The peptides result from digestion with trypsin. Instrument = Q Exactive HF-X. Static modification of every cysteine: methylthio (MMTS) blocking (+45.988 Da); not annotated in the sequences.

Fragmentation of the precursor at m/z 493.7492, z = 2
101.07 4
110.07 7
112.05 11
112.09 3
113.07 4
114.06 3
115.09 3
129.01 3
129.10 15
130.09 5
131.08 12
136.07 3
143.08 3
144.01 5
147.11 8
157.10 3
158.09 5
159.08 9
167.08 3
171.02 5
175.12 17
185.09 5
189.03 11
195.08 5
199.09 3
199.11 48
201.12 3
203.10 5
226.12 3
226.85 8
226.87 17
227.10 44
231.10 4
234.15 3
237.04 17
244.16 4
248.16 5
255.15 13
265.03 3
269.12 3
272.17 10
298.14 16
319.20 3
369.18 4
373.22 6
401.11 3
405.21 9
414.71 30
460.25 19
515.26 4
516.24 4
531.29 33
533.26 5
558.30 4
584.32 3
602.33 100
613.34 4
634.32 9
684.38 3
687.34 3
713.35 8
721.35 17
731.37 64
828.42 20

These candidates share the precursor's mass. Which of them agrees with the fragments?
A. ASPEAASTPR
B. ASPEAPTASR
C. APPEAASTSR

The answer is A. Compare the matched b and y ions: 10 for A, 7 for B and 2 for C.

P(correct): 99%
Peak identities: {"175.12": "y1", "272.17": "y2", "373.22": "y3", "460.25": "y4", "531.29": "y5", "602.33": "y6", "731.37": "y7", "828.42": "y8", "414.71": "y8++", "159.08": "b2", "158.09": "y1-NH3", "255.15": "y2-NH3", "584.32": "y6-H2O", "713.35": "y7-H2O", "131.08": "a2", "115.09": "internal-AA-CO", "143.08": "internal-AA", "157.10": "internal-SP-CO", "167.08": "internal-SP-H2O", "185.09": "internal-SP", "199.11": "internal-TP", "227.10": "internal-PE", "298.14": "internal-PEA", "369.18": "internal-PEAA", "112.09": "R-NH3 immonium"}